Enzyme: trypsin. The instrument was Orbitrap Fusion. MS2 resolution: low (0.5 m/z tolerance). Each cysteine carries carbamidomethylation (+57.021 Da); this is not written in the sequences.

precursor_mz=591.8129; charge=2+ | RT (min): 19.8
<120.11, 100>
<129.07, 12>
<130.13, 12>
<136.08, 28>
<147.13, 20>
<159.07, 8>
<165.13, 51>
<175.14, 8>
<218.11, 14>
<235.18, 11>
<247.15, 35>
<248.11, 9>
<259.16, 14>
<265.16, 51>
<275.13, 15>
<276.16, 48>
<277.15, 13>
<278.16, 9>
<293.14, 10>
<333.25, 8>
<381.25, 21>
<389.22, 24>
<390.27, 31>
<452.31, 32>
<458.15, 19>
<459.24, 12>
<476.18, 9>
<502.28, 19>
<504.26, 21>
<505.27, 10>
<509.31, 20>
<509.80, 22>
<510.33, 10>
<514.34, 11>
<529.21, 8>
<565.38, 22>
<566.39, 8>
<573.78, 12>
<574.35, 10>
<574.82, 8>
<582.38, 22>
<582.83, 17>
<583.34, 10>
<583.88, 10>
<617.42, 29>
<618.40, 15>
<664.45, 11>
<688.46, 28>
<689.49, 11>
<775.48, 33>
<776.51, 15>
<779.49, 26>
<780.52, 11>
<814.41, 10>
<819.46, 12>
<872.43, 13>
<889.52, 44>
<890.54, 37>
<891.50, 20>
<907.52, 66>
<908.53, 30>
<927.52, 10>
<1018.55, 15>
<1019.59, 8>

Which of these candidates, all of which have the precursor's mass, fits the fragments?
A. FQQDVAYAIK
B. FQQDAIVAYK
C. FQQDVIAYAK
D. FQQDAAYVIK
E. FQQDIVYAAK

C, that is, FQQDVIAYAK. Matched ions (b and y): 9 for A, 7 for B, 11 for C, 6 for D and 8 for E.

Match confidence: confident, 99%
Annotated peaks: 907.52 y8, 276.16 b2, 452.31 y4, 390.27 y7^2, 908.53 y8 13C, 136.08 Imm-Y, 779.49 y7, 565.38 y5, 381.25 y3, 147.13 y1, 502.28 b4-NH3, 582.83 precursor-H2O^2, 1018.55 b9-H2O or y9-NH3, 259.16 b2-NH3, 218.11 y2, 129.07 y1-H2O, 664.45 y6, 780.52 y7 13C, 566.39 y5 13C